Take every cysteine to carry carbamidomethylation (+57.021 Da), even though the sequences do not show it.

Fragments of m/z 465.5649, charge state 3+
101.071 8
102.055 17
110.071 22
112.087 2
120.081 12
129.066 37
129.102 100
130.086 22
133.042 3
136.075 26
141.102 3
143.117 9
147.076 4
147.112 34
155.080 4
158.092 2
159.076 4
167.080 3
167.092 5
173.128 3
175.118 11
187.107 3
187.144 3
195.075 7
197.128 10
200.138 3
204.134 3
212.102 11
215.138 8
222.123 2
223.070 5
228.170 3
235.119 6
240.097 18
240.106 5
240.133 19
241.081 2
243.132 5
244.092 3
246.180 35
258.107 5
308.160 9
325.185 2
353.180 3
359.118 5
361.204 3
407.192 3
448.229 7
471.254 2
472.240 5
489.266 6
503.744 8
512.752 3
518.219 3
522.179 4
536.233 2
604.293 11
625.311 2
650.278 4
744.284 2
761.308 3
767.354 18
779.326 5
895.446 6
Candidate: EQIEKYDQDVK, probability 99%
Explained intensity: 59%
Bonds covered: 9 of 10
Source protein: ATP synthase subunit alpha, chloroplastic (atpA, A0T0F1)
Precursor neutral mass: 1393.673 Da
Peak labels: 101.071 is imm Q; 102.055 is a1; 129.102 is y1-18; 130.086 is y1-17; 136.075 is imm Y; 147.112 is y1; 228.170 is y2-18; 240.097 is b2-18; 241.081 is b2-17; 246.180 is y2; 258.107 is b2; 353.180 is b3-18; 359.118 is internal DQD; 361.204 is y3; 407.192 is internal KYD; 448.229 is y7^2; 471.254 is y4-18; 472.240 is y4-17; 489.266 is y4; 503.744 is y8-18^2; 512.752 is y8^2; 522.179 is internal YDQD; 536.233 is internal EKYD; 604.293 is y5; 767.354 is y6; 895.446 is y7

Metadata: Species: Phaeodactylum tricornutum. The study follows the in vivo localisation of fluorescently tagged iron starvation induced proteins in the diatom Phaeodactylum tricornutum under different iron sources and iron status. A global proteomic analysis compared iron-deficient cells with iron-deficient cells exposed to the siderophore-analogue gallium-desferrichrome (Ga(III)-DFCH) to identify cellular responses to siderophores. The sample: material: cells. Enzyme used for proteolysis: trypsin. Mass spectrometer used: Q Exactive Plus.